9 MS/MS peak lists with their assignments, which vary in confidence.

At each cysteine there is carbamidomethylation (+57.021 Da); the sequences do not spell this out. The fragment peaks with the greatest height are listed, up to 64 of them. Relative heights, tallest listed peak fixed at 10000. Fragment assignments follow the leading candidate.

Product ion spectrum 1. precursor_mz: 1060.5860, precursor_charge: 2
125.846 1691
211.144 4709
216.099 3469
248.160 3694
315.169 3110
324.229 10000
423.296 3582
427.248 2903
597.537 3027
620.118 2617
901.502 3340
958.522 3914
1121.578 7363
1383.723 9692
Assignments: 248.160 is y2; 901.502 is y9; 958.522 is y10; 1121.578 is y11; 1383.723 is y13; 216.099 is b2; 315.169 is b3; 211.144 is int. PL; 324.229 is int. PLL; 423.296 is int. VPLL
Match: TNVPLLVYVYGGPDTALVTK
Confidence: 0.90
Other contenders: none
Neutral mass: 2119.157 Da

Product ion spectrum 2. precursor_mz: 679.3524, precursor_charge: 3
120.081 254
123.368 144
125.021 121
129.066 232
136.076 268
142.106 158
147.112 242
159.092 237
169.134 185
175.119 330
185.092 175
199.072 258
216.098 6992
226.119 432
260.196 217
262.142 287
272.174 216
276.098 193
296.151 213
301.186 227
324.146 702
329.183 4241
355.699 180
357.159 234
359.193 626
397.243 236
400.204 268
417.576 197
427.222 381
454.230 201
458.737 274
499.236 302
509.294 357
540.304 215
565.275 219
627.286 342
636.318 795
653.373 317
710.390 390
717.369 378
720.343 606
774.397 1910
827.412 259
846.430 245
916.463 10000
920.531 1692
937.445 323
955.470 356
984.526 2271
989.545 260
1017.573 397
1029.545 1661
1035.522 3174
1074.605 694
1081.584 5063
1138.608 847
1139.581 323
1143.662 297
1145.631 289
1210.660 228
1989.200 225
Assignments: 175.119 is y1; 717.369 is y6; 359.193 is y6++; 774.397 is y7; 984.526 is y9; 1081.584 is y10; 1138.608 is y11; 216.098 is b2; 329.183 is b3; 827.412 is b9; 955.470 is b11; 653.373 is y6-CH4SO; 920.531 is y9-CH4SO; 1074.605 is y11-CH4SO; 199.072 is b2-NH3; 937.445 is b11-H2O; 301.186 is a3; 129.066 is int. AG; 226.119 is int. PAG; 357.159 is int. PAGM; 499.236 is int. PAGMAA
Match: TNIPAGMAAAGPPLGPM[Oxidation]LGQR
Confidence: 0.90
Other contenders: none
Neutral mass: 2035.035 Da

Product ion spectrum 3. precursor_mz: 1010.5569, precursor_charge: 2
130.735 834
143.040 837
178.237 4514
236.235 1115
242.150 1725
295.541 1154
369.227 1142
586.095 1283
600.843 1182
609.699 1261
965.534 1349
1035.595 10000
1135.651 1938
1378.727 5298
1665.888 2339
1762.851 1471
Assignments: 369.227 is y3; 1035.595 is y10; 1378.727 is y13; 1665.888 is y16; 242.150 is b2
Match: QIISSIDEVGPTALLNPPR
Confidence: 0.90
Other contenders: none
Neutral mass: 2019.099 Da

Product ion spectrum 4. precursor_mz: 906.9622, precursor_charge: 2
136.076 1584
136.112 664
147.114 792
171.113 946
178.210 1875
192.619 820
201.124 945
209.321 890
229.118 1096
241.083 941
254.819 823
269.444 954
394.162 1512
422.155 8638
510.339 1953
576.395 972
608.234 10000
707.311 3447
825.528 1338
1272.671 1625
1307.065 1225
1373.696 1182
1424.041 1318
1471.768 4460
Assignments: 147.114 is y1; 510.339 is y4; 825.528 is y7; 1272.671 is y11; 1373.696 is y12; 229.118 is b2; 201.124 is a2
Match: LDNPTSNMDTLTHLLK
Confidence: 0.90
Other contenders: none
Neutral mass: 1811.910 Da

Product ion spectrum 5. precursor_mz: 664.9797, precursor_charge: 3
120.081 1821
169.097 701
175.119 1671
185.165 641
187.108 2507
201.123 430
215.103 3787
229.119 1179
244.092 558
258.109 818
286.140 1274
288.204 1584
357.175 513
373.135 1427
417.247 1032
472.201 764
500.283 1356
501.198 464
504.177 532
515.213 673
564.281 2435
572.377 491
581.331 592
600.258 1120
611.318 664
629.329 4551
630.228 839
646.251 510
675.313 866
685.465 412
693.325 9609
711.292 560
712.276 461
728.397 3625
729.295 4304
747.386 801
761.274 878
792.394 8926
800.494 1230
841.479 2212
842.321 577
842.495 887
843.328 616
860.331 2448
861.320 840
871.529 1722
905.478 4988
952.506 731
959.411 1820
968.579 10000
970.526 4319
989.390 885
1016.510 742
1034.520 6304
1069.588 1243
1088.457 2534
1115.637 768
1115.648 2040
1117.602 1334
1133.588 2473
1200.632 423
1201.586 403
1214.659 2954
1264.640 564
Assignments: 175.119 is y1; 288.204 is y2; 417.247 is y3; 564.281 is y4; 693.325 is y5; 792.394 is y6; 905.478 is y7; 1034.520 is y8; 1133.588 is y9; 1264.640 is y10; 215.103 is b2; 286.140 is b3; 357.175 is b4; 472.201 is b5; 600.258 is b6; 959.411 is b9; 1088.457 is b10; 500.283 is y4-CH4SO; 629.329 is y5-CH4SO; 675.313 is y5-H2O; 728.397 is y6-CH4SO; 841.479 is y7-CH4SO; 970.526 is y8-CH4SO; 1016.510 is y8-H2O; 1069.588 is y9-CH4SO; 1200.632 is y10-CH4SO; 711.292 is b7-H2O; 712.276 is b7-NH3; 187.108 is a2; 201.123 is int. VE-CO; 229.119 is int. VE; 244.092 is int. DQ; 258.109 is int. QE; 373.135 is int. DQE; 504.177 is int. DQEM
Match: VDAADQEMVELVEM[Oxidation]EIR
Confidence: 0.99
Other contenders: none
Neutral mass: 1991.917 Da

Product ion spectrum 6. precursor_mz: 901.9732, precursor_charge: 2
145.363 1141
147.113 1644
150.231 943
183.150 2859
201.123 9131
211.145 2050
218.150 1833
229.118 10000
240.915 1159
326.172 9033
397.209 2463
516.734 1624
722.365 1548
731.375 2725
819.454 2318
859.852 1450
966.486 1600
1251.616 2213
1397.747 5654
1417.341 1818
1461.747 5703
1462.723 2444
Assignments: 147.113 is y1; 218.150 is y2; 819.454 is y7; 966.486 is y8; 1251.616 is y11; 1461.747 is y13; 731.375 is y13++; 229.118 is b2; 1397.747 is y13-CH4SO; 722.365 is y13-H2O++; 201.123 is a2; 183.150 is int. LP-CO; 211.145 is int. LP; 326.172 is int. PLD; 397.209 is int. PLDA
Match: DLLPLDAVM[Oxidation]CQTVLAK
Confidence: 0.90
Other contenders: none
Neutral mass: 1801.932 Da

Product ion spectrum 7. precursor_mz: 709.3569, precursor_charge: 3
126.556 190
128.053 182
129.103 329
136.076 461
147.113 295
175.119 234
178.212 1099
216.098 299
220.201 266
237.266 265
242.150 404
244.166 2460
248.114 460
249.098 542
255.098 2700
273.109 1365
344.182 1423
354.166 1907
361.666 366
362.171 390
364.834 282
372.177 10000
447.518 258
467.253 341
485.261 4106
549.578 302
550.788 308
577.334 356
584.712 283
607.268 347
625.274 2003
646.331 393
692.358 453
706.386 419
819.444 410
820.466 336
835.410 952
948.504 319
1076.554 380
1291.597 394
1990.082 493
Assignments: 147.113 is y1; 244.166 is y2; 577.334 is y5; 1076.554 is y9; 646.331 is y11++; 625.274 is b5; 361.666 is b6++; 835.410 is b7; 129.103 is y1-H2O; 248.114 is b2-H2O; 249.098 is b2-NH3; 607.268 is b5-H2O; 136.076 is imm. Y
Match: QHPDFPITNEQLEAYVPK
Confidence: 0.90
Other contenders: none
Neutral mass: 2125.049 Da

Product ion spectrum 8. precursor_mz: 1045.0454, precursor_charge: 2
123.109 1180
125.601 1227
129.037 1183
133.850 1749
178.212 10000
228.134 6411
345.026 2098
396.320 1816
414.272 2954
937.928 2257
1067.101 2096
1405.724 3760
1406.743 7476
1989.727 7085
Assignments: 414.272 is y4; 1405.724 is y12; 228.134 is b2
Match: INVEDLPEIVFENYPIGK
Confidence: 0.60
Other contenders: anything else (0.40)
Neutral mass: 2088.076 Da

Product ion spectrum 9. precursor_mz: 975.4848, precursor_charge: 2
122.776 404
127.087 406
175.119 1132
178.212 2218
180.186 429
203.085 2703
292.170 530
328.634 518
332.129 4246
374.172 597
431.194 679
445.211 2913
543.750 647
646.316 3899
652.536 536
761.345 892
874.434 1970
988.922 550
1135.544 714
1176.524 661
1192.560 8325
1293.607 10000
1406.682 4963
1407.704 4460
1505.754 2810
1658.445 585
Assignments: 175.119 is y1; 646.316 is y6; 761.345 is y7; 874.434 is y8; 1135.544 is y10; 1192.560 is y11; 1293.607 is y12; 1406.682 is y13; 1505.754 is y14; 203.085 is b2; 332.129 is b3; 445.211 is b4; 374.172 is int. MEI
Match: AMEIVLTGNFIDAAEAER
Confidence: 0.99
Other contenders: none
Neutral mass: 1948.955 Da

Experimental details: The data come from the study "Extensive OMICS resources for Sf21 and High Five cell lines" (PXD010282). The study's record names Spodoptera frugiperda and Trichoplusia ni. The sample was digested using trypsin. Fragments with a clear isotope pattern were recalculated as singly charged ions.